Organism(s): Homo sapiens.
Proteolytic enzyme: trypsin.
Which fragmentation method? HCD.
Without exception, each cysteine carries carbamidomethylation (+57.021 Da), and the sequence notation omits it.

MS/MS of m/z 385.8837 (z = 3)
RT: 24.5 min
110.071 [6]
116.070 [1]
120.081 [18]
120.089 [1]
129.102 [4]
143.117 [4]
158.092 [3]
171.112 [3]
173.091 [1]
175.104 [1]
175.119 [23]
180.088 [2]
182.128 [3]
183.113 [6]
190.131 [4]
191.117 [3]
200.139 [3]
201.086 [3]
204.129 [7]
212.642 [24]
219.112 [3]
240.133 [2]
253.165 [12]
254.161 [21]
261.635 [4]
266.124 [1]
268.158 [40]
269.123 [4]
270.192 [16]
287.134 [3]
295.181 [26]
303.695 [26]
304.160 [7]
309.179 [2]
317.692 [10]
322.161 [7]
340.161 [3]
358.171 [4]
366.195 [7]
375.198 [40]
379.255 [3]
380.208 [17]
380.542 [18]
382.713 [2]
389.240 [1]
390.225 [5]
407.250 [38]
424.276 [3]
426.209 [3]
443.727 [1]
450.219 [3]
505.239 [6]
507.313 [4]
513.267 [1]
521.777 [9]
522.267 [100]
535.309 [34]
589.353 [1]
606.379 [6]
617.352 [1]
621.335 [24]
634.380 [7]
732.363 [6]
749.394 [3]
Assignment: IRHQVFAER
Estimated confidence: 99%
Modified residues: none
Chemical formula: C51H82N18O13
Mass error: -1.4 ppm
Share of listed intensity explained: 76%
Species: Homo sapiens
Measured neutral mass: 1154.629 Da
Stretches of unproven order: none
Ion assignments: 175.119 (y1), 304.160 (y2), 375.198 (y3), 522.267 (y4), 261.635 (y4++), 621.335 (y5), 749.394 (y6), 443.727 (y7++), 521.777 (y8++), 270.192 (b2), 407.250 (b3), 204.129 (b3++), 535.309 (b4), 268.158 (b4++), 634.380 (b5), 317.692 (b5++), 158.092 (y1-NH3), 287.134 (y2-NH3), 358.171 (y3-NH3), 505.239 (y4-NH3), 732.363 (y6-NH3), 366.195 (y6-H2O++), 513.267 (y8-NH3++), 253.165 (b2-NH3), 389.240 (b3-H2O), 390.225 (b3-NH3), 617.352 (b5-NH3), 309.179 (b5-NH3++), 382.713 (b6-NH3++), 379.255 (a3), 507.313 (a4), 606.379 (a5), 380.208 (precursor-NH3+++), 173.091 (int(AE-CO)), 191.117 (int(FA-CO)), 201.086 (int(AE)), 219.112 (int(FA)), 266.124 (int(HQ)), 110.071 (H immonium), 120.081 (F immonium), 380.542 (precursor-NH3+++ 13C)